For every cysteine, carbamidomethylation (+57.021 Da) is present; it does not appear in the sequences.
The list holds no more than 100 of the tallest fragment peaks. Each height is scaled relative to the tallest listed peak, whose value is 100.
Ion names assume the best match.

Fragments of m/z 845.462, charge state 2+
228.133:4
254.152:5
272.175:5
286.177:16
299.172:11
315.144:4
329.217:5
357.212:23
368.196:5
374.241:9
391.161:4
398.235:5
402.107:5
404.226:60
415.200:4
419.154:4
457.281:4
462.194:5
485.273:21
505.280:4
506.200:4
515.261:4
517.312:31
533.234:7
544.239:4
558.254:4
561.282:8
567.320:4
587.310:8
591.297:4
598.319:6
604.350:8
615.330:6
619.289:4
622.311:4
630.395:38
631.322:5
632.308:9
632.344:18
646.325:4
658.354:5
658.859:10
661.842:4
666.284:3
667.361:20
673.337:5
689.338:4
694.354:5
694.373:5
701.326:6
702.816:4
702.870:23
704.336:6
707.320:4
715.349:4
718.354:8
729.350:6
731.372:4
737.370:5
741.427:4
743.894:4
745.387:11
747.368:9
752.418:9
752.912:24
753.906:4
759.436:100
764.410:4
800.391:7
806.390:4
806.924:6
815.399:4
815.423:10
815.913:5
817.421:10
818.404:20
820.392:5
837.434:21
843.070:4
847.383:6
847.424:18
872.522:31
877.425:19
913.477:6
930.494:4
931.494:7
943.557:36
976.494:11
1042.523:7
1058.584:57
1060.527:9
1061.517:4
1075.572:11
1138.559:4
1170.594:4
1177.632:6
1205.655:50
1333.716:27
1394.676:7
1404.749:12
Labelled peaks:
404.226,y(3) +TQR
517.312,y(4) +I
630.395,y(5) +L
759.436,y(6) +E
872.522,y(7) +I
943.557,y(8) +A
1058.584,y(9) +D
1205.655,y(10) +F
1333.716,y(11) +Q
667.361,y(11)^2
1404.749,y(12) +A
702.870,y(12)^2
752.418,y(13)^2 +V
286.177,b(3) +SVV
357.212,b(4) +A
485.273,b(5) +Q
632.344,b(6) +F
747.368,b(7) +D
818.404,b(8) +A
931.494,b(9) +I
1060.527,b(10) +E
741.427,y(6)-H2O
658.354,y(11)-H2O^2
694.373,y(12)-NH3^2
743.894,y(13)-NH3^2
729.350,b(7)-H2O
800.391,b(8)-H2O
913.477,b(9)-H2O
1042.523,b(10)-H2O
329.217,a(4)
457.281,a(5)
604.350,a(6)
299.172,internal VAQ
391.161,internal QFD
Ranking:
- SVVAQFDAIELITQR 0.99
Formula: C75H124N20O24; Backbone bonds with an ion: 11 of 14; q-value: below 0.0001; Precursor neutral mass: 1688.909 Da; Order taken from the database: S1-V2, T13-R15

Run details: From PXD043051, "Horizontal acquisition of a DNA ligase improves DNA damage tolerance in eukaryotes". The biological material was derived from Adineta vaga. Sample conditions: material: whole animal soluble protein extract. Digestion protease: trypsin. Instrument of acquisition: timsTOF Pro.